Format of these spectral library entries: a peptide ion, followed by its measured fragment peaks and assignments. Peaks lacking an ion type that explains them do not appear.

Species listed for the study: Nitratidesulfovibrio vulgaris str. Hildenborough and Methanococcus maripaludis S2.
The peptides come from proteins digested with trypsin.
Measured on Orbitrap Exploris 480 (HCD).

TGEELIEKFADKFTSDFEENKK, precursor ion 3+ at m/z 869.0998
BEGIN PEAKS
102.055|19.0 = immonium E
120.081|22.3 = immonium F
129.103|100.0 = y1-18
147.114|19.7 = y1
159.077|31.7 = b2
259.094|10.8 = internal EE
288.120|30.3 = b3
389.251|12.2 = y3
399.154|12.3 = b4-18
417.163|39.7 = b4
502.253|15.7 = a5
512.234|12.7 = b5-18
518.298|11.1 = y4
530.247|35.7 = b5
622.795|11.3 = y10^2
643.330|14.8 = b6
647.340|10.1 = y5
686.846|16.8 = y11^2
754.889|17.8 = b13^2
772.386|12.2 = b7
794.408|26.6 = y6
805.421|11.5 = b14^2
816.411|10.9 = y20^3
853.413|18.0 = y14^2
863.100|29.8 = parent-18^3
900.469|11.8 = b8
906.446|14.4 = b16^2
909.439|18.5 = y7
917.459|24.1 = y15^2
972.989|14.0 = y16-18^2
981.984|37.8 = y16^2
996.470|37.8 = y8
1038.526|50.0 = y17^2
1086.557|10.1 = y18-17^2
1095.074|27.0 = y18^2
1097.517|51.3 = y9
1159.588|22.4 = y19^2
1233.606|17.3 = b11
1244.586|32.7 = y10
END PEAKS
How sure: 99%

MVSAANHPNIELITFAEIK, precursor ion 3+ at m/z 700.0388
BEGIN PEAKS
102.055|6.6 = immonium E
104.053|26.5 = immonium M
110.072|10.1 = immonium H
120.081|17.8 = immonium F
129.103|42.4 = y1-18
147.113|13.8 = y1
203.122|100.0 = a2
215.141|7.5 = internal IT
231.117|25.4 = b2
258.145|8.2 = internal VSA
260.198|11.6 = y2
371.229|10.3 = y3-18
691.363|11.8 = y6-17
708.394|15.1 = y6
821.484|7.6 = y7
890.992|6.1 = y16^2
925.989|9.5 = y17-17^2
934.502|62.1 = y17^2
984.040|9.5 = y18^2
984.536|15.4 = y18^2 M+1
1272.726|7.2 = y11-18
1387.786|27.0 = y12
END PEAKS
How sure: 99%

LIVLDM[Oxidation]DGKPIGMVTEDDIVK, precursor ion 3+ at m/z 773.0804
BEGIN PEAKS
104.053|13.4 = immonium M
129.102|100.0 = y1-18
130.087|17.2 = y1-17
147.113|38.9 = y1
199.181|98.1 = a2
227.176|81.5 = b2
246.182|15.6 = y2
326.245|27.0 = b3
767.392|17.8 = parent-17^3
819.412|31.7 = y7
918.487|16.8 = y8
939.952|31.5 = y17^2
996.496|33.2 = y18^2
1014.020|14.7 = y19-64^2
1046.030|35.9 = y19^2
1106.542|30.0 = y10
1316.683|61.2 = y12
END PEAKS
How sure: 99%

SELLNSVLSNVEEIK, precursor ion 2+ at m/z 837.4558
BEGIN PEAKS
102.056|17.6 = immonium E
129.103|100.0 = y1-18
130.087|13.1 = y1-17
147.113|22.9 = y1
189.088|15.8 = a2
217.082|58.3 = b2
330.167|70.9 = b3
443.253|13.4 = b4
731.389|17.1 = y6
818.424|34.1 = y7
931.517|54.7 = y8
1030.567|20.6 = y9
1117.627|33.8 = y10
1214.630|13.1 = y11-17
1231.665|48.7 = y11
1344.718|14.8 = y12
END PEAKS
How sure: 99%